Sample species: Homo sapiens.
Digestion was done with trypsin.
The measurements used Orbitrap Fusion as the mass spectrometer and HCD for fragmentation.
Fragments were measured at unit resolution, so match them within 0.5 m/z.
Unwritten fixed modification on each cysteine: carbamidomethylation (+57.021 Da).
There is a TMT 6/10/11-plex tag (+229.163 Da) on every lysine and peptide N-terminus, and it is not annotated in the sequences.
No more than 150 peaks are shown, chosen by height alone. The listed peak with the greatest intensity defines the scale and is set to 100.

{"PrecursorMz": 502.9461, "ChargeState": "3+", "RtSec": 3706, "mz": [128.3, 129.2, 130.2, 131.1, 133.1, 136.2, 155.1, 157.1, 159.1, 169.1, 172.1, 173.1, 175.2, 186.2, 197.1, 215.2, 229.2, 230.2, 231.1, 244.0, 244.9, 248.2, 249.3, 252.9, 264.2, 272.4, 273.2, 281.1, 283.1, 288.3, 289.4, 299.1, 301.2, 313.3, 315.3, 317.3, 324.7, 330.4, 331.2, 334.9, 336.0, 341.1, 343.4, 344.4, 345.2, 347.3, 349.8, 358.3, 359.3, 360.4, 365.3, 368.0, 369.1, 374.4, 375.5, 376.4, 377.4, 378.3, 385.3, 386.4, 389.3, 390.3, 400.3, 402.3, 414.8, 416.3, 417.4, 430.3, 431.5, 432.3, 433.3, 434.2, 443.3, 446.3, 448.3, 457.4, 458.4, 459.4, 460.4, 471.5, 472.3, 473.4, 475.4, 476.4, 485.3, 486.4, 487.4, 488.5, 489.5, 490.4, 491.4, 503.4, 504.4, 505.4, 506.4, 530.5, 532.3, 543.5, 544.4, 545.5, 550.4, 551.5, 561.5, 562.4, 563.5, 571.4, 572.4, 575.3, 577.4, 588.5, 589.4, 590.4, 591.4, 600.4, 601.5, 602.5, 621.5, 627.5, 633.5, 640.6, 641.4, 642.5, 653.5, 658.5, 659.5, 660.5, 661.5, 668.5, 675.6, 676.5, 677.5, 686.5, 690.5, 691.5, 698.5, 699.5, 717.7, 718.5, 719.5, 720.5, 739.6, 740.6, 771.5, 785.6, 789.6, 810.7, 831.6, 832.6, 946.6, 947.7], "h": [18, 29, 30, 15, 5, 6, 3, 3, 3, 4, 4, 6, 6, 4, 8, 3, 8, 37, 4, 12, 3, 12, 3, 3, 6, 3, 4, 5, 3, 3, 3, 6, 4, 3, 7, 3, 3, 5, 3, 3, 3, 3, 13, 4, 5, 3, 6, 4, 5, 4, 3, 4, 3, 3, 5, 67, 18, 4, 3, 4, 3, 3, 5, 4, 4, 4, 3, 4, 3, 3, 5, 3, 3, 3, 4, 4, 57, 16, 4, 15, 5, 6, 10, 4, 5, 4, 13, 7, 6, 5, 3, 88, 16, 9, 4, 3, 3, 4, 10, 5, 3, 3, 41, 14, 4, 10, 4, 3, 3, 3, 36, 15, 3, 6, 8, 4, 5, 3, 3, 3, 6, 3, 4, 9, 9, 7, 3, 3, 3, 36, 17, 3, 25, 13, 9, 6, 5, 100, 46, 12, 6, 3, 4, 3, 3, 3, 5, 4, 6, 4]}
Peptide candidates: {"LDMEIDGQK": 0.99}
Modifications: only the fixed ones
Calculated mass: 1505.8165 Da
Explained intensity: 39%
Cleavages seen: 7 of 8
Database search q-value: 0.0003
Protein match: SWI/SNF-related matrix-associated actin-dependent regulator of chromatin subfamily B member 1 (SMARCB1, Q12824)
Peak annotations: 343.4 [b1]; 376.4 [y1]; 377.4 [y1+i]; 458.4 [b2]; 459.4 [b2+i]; 487.4 [y2-NH3]; 544.4 [y3-NH3]; 561.5 [y3]; 562.4 [y3+i]; 571.4 [b3-H2O]; 572.4 [b3-H2O+i]; 589.4 [b3]; 590.4 [b3+i]; 676.5 [y4]; 677.5 [y4+i]; 718.5 [b4]; 719.5 [b4+i]; 789.6 [y5]; 831.6 [b5]; 946.6 [b6]; 947.7 [b6+i]